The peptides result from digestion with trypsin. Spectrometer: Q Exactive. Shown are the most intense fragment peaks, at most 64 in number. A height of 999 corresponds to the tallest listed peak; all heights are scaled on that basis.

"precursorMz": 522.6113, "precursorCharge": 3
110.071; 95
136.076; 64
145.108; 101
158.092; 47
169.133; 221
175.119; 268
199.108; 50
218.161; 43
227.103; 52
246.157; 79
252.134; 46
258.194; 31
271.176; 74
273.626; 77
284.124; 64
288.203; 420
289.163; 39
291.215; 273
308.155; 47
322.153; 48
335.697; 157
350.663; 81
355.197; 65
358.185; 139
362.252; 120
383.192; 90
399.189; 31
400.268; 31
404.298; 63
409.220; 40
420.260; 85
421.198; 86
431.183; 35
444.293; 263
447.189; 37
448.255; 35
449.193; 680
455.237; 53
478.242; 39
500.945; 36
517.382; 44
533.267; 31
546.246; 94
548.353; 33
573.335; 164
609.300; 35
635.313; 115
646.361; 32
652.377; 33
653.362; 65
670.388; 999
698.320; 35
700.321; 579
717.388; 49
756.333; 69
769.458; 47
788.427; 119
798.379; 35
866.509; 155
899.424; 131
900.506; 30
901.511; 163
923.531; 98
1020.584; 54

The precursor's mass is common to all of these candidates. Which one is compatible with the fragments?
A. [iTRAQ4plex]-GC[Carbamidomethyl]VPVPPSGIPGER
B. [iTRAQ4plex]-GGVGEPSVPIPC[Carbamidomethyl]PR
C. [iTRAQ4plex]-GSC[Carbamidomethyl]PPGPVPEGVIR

Answer: C
b and y ions matched: 3 for A, 1 for B and 14 for C.

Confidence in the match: very high, 99%
Fragment matches: tag ion 145.108 | y1-NH3+ 158.092 | y1+ 175.119 | PE-CO internal 199.108 | PE internal 227.103 | PPG internal 252.134 | y2-NH3+ 271.176 | PEG internal 284.124 | y2+ 288.203 | b2+ 289.163 | y6++ 335.697 | VPEG internal 383.192 | a3+ 421.198 | b3-H2O+ 431.183 | y4+ 444.293 | PPGPV internal 448.255 | b3+ 449.193 | b4+ 546.246 | y5+ 573.335 | y6-H2O+ 652.377 | y6-NH3+ 653.362 | y6+ 670.388 | b6+ 700.321 | y7+ 769.458 | y8+ 866.509 | y9+ 923.531 | y10+ 1020.584